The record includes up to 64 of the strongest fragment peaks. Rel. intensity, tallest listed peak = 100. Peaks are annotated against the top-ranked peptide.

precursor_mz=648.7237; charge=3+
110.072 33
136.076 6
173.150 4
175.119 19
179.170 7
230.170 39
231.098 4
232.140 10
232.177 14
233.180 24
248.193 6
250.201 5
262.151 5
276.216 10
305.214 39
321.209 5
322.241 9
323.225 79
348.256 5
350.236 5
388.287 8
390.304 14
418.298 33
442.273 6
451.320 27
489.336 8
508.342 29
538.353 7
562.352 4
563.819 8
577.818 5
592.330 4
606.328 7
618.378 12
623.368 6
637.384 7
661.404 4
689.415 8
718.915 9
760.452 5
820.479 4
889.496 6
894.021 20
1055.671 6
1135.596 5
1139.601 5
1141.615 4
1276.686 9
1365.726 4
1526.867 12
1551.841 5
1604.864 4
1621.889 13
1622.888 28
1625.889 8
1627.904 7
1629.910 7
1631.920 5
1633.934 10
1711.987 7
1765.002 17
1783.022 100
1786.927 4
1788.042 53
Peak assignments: y1 +K[+304.2071] at 451.320; y2 +G at 508.342; y3 +D at 623.368; y4 +K[+304.2071] at 1055.671; y9 at 1526.867; b1 +[+304.2071]-L at 418.298; b2 +A at 489.336; b3 +E at 618.378; b4 +A at 689.415; b5 +A at 760.452; b6 +E at 889.496; b7++ +K[+304.2071] at 661.404; b8++ +D at 718.915; a1 at 390.304; cleaved tag at 305.214
Candidates:
  [+304.2071]-LAEAAEK[+304.2071]DGK[+304.2071] | 99%
Modified residues: a TMTpro tag on the N-terminus, a TMTpro tag on K7 and a TMTpro tag on K10
Calculated monoisotopic mass: 1943.1509 Da
Matched intensity: 25%
Bonds covered: 9 of 9
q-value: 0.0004
Species: Python bivittatus
Observed mass: 1943.149 Da

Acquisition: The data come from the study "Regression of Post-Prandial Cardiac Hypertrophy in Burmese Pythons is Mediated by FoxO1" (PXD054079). The analysed material came from Python bivittatus. Sample details: material: heart ventricle tissue; mixed: pooled feeding timepoints (TMT multiplex). The enzyme used for digestion was trypsin. Instrument of acquisition: Q Exactive HF-X. Where isotope peaks gave a fragment's charge, it was converted to its singly charged m/z.